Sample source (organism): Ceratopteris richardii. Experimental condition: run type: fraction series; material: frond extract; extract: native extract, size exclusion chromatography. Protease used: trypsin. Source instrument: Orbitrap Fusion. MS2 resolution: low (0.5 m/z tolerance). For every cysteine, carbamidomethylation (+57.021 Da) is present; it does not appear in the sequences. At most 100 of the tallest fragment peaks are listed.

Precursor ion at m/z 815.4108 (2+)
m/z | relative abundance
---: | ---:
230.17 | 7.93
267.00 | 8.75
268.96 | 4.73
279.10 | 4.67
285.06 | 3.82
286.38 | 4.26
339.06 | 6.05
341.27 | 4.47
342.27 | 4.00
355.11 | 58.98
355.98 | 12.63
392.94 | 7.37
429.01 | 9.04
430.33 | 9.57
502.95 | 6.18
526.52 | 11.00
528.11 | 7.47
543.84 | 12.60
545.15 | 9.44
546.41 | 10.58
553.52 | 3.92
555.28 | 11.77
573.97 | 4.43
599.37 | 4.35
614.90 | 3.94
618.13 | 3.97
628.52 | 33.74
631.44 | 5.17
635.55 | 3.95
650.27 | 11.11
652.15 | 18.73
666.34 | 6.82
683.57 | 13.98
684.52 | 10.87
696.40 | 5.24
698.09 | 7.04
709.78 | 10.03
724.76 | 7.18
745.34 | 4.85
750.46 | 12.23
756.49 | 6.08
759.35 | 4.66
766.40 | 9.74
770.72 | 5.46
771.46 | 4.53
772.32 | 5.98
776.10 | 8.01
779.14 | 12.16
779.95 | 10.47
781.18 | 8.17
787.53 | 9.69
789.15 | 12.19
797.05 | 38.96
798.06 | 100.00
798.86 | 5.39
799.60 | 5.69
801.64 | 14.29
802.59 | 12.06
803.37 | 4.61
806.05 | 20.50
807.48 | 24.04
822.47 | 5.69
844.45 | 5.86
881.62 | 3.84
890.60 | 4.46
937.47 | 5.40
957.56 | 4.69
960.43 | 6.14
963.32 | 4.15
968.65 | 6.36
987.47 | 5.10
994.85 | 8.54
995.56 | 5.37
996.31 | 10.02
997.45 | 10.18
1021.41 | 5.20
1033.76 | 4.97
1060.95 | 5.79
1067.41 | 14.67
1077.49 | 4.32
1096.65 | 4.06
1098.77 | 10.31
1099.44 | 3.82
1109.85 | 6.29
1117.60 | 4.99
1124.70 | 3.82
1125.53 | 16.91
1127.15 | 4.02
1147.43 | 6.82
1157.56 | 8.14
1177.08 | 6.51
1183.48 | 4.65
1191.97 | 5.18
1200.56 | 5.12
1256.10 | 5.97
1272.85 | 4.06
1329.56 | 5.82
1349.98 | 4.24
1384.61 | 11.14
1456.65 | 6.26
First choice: YTQLESSIYDALAR (0.90)
Calculated monoisotopic mass: 1628.8046 Da
Precursor mass error: +1.5 ppm
Intensity explained: 9%
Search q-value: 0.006
Order taken from the database: Y1-T2, Q3-L4, S6-Y9, A11-L12, A13-R14
Explained peaks: y4 = 430.33; y5 = 545.15; y9 = 995.56; y10 = 1124.70; y12²⁺ = 683.57; b10 = 1200.56; b12 = 1384.61; y3-H2O = 341.27; y8-H2O = 890.60; b5-NH3 = 618.13; b9-H2O = 1067.41; b10-NH3 = 1183.48